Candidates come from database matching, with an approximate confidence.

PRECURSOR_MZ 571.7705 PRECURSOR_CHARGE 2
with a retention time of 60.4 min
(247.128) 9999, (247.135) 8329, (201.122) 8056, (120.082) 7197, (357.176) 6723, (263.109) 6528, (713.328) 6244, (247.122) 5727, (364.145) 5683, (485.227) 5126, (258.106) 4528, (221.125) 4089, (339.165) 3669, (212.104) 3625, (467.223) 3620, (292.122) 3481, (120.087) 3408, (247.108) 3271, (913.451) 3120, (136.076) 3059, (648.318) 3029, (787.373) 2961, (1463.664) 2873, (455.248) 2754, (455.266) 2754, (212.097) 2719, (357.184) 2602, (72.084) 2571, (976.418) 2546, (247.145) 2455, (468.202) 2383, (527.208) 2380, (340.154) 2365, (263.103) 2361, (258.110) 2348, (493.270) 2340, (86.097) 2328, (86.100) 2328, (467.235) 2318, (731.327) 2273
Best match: QEVQYTFDL
Probability correct: 0.99
Elemental formula: C52H75N11O18
Error: -2.4 ppm
Protein: G/T mismatch-specific thymine DNA glycosylase (TDG, Q13569)
Residues: 309-317
Neutral mass: 1141.526 Da
Order not fixed by the main ion series: Q1-E2, T6-F7, D8-L9
Annotated peaks:
* 247.13 = y2
* 258.11 = b2
* 357.18 = b3
* 485.23 = b4
* 648.32 = b5
* 339.17 = b3-H2O
* 340.15 = b3-NH3
* 467.22 = b4-H2O
* 468.20 = b4-NH3
* 731.33 = b6-H2O
* 364.15 = internal-TFD
* 527.21 = internal-YTFD
* 86.10 = Imm-L/I
* 120.08 = Imm-F
* 136.08 = Imm-Y

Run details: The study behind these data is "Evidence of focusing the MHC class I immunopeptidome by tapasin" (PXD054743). The material is from Homo sapiens. Was there a digestion step? No, the peptides were measured without protease treatment. MS instrument: TripleTOF 5600.